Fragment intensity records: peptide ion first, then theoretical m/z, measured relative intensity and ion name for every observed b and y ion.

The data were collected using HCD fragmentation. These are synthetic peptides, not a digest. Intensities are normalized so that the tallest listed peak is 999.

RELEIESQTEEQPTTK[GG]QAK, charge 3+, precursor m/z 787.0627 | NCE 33
1472.686 | 80 b12
1374.686 | 50 y11
1344.628 | 210 b11
1273.638 | 50 y10
1215.585 | 160 b10
1144.596 | 100 y9
1086.543 | 140 b9
1015.553 | 60 y8
985.495 | 300 b8
887.495 | 999 y7
857.436 | 180 b7
790.442 | 120 y6
770.404 | 470 b6
689.394 | 110 y5
672.818 | 20 b11(2+)
641.362 | 310 b5
588.346 | 80 y4
543.775 | 80 b9(2+)
528.278 | 230 b4
444.251 | 180 y7(2+)
429.222 | 30 b7(2+)
399.235 | 30 b3
385.706 | 50 b6(2+)
346.208 | 60 y3
286.151 | 20 b2
218.150 | 40 y2
147.113 | 50 y1

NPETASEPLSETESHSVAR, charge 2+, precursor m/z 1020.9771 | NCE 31
1599.761 | 60 y15
1528.724 | 200 y14
1441.692 | 50 y13
1312.649 | 999 y12
1102.512 | 150 y10
963.956 | 150 y18(2+)
886.438 | 70 y8
729.305 | 70 b7
656.828 | 110 y12(2+)
656.347 | 40 y6
600.262 | 110 b6
513.230 | 70 b5
442.193 | 120 b4
432.257 | 70 y4
341.146 | 130 b3
246.156 | 50 y2
212.103 | 70 b2
175.119 | 40 y1

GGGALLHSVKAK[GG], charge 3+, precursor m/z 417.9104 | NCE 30
896.531 | 80 y7
792.436 | 20 b9
783.447 | 340 y6
693.368 | 10 b8
646.388 | 470 y5
606.336 | 20 b7
597.851 | 120 y11(2+)
569.341 | 789 y10(2+)
559.356 | 120 y4
540.830 | 999 y9(2+)
505.311 | 260 y8(2+)
469.277 | 10 b6
460.288 | 190 y3
448.769 | 290 y7(2+)
392.227 | 799 y6(2+)
356.193 | 70 b5
332.193 | 190 y2
261.156 | 160 y1
243.109 | 130 b4
172.072 | 260 b3
115.050 | 889 b2

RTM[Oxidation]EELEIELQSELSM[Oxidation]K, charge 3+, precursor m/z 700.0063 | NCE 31
1388.673 | 10 b11
1260.614 | 90 b10
1193.608 | 40 y10
1147.530 | 480 b9
1080.524 | 150 y9
1018.487 | 290 b8
951.482 | 220 y8
905.403 | 999 b7
838.398 | 280 y7
776.361 | 240 b6
738.356 | 20 b12(2+)
710.339 | 460 y6
663.277 | 230 b5
630.811 | 20 b10(2+)
623.307 | 110 y5
574.269 | 110 b9(2+)
534.234 | 50 b4
509.747 | 100 b8(2+)
494.264 | 150 y4
476.244 | 40 y8(2+)
453.205 | 160 b7(2+)
419.702 | 20 y7(2+)
405.191 | 20 b3
388.684 | 60 b6(2+)
381.180 | 250 y3
332.142 | 60 b5(2+)
294.148 | 90 y2
147.113 | 40 y1